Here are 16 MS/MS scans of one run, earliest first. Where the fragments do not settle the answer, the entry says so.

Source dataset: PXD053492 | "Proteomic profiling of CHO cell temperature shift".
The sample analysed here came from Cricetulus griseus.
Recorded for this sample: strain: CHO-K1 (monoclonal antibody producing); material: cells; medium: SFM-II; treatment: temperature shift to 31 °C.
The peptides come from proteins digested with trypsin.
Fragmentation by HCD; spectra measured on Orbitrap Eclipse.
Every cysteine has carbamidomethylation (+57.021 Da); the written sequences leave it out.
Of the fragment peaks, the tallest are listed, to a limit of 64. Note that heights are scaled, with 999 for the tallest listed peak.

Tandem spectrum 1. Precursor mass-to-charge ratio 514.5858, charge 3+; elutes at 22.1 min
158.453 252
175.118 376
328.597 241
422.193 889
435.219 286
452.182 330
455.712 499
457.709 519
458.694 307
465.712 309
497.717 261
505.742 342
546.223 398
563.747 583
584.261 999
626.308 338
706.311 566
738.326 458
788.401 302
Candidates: unassigned

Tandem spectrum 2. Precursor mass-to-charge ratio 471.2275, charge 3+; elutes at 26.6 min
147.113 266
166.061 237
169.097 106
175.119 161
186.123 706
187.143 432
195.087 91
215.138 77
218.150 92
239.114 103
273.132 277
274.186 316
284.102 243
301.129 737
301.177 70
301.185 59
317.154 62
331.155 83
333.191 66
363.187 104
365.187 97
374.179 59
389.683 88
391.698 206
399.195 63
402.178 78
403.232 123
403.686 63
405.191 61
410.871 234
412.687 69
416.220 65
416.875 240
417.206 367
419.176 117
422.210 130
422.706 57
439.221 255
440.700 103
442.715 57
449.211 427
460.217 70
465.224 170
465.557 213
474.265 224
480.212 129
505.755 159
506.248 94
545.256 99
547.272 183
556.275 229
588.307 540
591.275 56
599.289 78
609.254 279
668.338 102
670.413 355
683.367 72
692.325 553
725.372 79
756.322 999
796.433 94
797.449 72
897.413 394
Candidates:
#1 VLEEGKFEDM(ox)AK (confidence 0.90)
Modifications: oxidation on M10
Explained peaks:
756.322  y6
692.325  y6-64
609.254  y5
147.113  y1
465.557  precursor-17^3+
465.224  precursor-18^3+
480.212  y4
545.256  y5-64
365.187  y3
218.150  y2
301.185  y3-64
442.715  y7^2+

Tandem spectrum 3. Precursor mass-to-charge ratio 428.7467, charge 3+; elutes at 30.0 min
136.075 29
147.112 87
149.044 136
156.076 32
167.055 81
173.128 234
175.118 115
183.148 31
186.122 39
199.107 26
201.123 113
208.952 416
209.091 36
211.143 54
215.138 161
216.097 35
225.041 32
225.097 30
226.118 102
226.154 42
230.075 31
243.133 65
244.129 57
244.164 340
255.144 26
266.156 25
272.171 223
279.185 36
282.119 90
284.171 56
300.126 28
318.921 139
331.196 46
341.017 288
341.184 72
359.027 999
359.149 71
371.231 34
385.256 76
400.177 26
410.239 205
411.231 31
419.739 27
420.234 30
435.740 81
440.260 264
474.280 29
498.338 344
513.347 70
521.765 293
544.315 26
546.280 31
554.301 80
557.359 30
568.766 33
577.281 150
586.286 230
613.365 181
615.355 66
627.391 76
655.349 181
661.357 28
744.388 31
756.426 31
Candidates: none found

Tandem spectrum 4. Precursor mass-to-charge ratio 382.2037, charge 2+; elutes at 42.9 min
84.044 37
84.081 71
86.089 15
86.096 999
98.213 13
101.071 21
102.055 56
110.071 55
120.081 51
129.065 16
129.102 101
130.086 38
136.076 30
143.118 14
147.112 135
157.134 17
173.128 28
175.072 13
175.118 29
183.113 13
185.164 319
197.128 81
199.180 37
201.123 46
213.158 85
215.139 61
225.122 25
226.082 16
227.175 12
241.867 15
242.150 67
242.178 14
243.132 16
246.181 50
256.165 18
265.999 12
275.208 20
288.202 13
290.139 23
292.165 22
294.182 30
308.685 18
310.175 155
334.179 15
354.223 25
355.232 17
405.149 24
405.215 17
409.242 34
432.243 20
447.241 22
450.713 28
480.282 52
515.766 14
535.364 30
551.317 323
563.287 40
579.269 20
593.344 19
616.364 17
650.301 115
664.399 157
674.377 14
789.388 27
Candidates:
#1 ISMADVK (confidence 0.45)
Explained peaks:
86.096  L/I immonium
147.112  y1
129.102  y1-18
84.081  K-17 immonium
246.181  y2
201.123  b2
563.287  y5
130.086  y1-17
173.128  a2
432.243  y4
183.113  b2-18
Likely also present: VLAAVYK (2+), giving b2 213.158, y2 310.175, b4 355.232, y3 409.242, y4 480.282, y5 551.317, y6 664.399

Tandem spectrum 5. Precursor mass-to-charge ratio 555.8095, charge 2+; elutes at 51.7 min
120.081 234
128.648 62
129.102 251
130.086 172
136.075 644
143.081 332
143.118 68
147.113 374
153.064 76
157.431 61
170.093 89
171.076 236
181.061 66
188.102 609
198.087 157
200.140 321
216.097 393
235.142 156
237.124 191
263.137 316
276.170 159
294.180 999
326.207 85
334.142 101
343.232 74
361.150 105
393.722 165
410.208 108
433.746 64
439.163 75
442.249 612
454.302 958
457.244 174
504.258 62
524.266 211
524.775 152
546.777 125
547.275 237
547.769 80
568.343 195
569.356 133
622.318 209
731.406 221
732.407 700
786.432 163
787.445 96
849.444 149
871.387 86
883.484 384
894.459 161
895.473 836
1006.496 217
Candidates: no reliable match

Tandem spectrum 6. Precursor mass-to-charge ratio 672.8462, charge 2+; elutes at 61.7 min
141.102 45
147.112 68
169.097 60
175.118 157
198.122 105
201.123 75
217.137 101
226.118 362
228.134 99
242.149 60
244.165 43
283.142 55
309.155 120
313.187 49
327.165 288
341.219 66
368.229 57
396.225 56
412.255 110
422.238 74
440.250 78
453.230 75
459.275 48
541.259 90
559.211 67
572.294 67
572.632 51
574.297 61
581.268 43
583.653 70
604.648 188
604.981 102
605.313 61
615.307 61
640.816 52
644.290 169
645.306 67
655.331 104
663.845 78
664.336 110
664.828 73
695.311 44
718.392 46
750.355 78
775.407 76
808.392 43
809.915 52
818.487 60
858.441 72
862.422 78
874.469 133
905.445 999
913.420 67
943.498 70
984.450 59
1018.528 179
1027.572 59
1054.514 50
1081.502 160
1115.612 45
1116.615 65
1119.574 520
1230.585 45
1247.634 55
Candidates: not identified

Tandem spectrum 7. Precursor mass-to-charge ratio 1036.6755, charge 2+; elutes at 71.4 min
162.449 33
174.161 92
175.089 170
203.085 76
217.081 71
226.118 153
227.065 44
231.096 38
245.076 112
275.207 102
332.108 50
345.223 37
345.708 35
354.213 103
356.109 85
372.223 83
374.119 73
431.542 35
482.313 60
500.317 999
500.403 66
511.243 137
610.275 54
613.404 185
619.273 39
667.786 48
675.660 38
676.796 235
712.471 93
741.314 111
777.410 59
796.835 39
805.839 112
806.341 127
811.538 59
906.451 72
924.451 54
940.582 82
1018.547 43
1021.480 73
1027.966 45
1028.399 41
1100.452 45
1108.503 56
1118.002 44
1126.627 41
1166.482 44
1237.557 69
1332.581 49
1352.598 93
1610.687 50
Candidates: no reliable match

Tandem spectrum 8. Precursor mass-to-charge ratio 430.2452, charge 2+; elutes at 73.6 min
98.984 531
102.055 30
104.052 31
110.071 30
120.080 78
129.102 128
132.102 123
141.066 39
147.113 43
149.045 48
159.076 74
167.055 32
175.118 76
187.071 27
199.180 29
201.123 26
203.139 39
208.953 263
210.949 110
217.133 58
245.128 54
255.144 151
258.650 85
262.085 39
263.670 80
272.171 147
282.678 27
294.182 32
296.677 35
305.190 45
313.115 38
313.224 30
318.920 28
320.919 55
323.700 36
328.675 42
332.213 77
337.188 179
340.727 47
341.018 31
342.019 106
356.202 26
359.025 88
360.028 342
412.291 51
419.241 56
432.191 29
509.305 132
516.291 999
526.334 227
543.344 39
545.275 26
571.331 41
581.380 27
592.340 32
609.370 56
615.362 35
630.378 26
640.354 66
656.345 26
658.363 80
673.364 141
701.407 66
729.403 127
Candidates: no confident match
Part of the spectrum fits: KLAVNM(ox)VPFPR (3+), giving y1 175.118, y2 272.171, b3 313.224, b4 412.291, y3 419.241, y4 516.291, b5 526.334, y5 615.362

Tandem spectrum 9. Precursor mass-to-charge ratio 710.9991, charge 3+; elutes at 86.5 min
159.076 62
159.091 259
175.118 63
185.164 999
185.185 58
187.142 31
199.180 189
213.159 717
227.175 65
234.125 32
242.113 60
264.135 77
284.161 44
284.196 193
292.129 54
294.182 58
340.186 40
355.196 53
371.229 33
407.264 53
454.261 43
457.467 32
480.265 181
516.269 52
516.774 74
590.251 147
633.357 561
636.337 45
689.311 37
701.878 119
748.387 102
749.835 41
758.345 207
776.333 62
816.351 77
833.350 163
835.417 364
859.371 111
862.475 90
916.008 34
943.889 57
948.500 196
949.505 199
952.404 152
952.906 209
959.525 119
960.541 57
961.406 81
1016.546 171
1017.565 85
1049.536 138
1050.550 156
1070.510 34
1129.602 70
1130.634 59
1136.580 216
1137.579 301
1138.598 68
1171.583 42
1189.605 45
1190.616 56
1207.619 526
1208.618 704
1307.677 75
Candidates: unassigned

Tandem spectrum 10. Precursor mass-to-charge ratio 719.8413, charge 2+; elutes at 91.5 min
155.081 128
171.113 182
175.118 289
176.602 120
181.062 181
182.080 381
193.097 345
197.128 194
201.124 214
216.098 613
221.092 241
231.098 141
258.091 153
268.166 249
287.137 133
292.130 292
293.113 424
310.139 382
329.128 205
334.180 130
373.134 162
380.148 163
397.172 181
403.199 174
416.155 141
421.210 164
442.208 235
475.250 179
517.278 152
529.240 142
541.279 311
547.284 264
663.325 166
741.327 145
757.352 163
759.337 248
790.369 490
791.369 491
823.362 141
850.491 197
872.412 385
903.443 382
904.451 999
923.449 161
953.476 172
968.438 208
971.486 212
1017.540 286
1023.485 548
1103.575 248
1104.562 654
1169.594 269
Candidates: unknown

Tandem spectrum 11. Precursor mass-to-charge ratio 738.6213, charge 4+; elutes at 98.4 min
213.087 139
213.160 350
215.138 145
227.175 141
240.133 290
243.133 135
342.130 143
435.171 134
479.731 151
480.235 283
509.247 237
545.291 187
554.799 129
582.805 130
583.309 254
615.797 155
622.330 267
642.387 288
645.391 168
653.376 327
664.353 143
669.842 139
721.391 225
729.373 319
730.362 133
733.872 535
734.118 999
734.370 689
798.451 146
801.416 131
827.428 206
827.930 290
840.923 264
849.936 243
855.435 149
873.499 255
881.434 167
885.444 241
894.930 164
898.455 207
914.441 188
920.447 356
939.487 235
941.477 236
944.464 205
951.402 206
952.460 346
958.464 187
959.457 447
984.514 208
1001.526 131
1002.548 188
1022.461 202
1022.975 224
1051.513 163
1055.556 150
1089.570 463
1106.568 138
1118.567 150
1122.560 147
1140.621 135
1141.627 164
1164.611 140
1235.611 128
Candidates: unknown

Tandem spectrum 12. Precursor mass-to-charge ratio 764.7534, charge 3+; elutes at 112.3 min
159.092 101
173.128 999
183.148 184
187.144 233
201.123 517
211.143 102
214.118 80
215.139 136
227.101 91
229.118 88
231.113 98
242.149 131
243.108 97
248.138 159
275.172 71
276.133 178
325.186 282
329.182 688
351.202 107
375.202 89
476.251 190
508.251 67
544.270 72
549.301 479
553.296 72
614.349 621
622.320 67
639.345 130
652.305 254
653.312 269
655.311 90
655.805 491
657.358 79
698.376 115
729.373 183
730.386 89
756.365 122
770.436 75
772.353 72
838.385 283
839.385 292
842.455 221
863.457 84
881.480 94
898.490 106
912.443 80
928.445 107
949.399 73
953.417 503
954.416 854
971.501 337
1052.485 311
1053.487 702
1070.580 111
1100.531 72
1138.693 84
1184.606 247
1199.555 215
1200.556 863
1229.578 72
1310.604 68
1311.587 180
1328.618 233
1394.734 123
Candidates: none found

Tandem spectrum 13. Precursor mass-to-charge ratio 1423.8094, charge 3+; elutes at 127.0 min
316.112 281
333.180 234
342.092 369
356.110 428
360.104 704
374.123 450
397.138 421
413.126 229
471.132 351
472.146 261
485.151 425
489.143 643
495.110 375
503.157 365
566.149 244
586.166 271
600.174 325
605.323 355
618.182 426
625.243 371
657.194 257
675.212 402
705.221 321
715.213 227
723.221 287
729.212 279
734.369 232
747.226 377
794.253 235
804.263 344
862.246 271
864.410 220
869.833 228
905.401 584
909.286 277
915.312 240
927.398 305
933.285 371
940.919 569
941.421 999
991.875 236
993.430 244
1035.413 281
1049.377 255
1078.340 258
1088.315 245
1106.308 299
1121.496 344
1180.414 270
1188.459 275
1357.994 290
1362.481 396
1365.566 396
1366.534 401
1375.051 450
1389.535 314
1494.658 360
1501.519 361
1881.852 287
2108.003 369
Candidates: unknown

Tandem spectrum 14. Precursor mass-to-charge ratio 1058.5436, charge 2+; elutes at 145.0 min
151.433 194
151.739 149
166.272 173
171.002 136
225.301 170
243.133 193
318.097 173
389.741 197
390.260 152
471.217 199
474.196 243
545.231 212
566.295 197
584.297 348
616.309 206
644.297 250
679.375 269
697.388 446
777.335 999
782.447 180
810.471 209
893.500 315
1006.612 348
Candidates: none found

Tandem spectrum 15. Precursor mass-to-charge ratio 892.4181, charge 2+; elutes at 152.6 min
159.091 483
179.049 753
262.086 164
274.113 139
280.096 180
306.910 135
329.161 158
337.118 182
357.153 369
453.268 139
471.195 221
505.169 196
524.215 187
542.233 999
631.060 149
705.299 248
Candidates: unknown

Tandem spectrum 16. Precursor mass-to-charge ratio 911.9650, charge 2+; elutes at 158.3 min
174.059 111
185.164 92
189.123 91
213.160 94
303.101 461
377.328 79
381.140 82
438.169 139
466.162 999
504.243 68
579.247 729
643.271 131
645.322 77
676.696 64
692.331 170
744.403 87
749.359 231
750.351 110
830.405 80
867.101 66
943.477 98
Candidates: no confident match